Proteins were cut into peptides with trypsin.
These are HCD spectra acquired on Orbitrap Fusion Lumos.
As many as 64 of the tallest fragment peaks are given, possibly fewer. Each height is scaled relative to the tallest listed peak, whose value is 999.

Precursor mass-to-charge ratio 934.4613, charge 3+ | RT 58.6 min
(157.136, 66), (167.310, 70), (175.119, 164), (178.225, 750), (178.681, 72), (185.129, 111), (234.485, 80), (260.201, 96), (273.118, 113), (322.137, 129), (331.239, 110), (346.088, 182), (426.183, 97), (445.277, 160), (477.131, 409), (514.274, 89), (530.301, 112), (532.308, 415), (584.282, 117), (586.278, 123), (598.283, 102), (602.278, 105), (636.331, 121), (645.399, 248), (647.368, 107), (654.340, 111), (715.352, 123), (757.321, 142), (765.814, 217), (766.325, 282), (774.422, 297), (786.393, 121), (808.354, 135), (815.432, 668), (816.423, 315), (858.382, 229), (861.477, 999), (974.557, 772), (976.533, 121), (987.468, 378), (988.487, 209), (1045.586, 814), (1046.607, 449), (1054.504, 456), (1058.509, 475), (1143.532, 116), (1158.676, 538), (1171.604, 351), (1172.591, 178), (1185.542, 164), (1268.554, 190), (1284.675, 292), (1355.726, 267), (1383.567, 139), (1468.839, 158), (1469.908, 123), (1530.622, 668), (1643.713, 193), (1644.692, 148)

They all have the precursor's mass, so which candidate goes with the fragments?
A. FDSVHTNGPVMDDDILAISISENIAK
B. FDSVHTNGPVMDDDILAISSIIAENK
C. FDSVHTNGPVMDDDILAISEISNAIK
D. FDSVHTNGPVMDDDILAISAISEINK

Answer: C

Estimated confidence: high, 99%
Assignments: y2 = 260.20; y3 = 331.24; y4 = 445.28; y5 = 532.31; y6 = 645.40; y7 = 774.42; y8 = 861.48; y9 = 974.56; y10 = 1045.59; y11 = 1158.68; b8 = 858.38; b10 = 1054.50; b11 = 1185.54; b14 = 1530.62; b14^2 = 765.81; b15 = 1643.71; a3 = 322.14; int. LA-28 = 157.14; int. LA = 185.13; int. TNG = 273.12; int. DDD = 346.09; int. MDDD = 477.13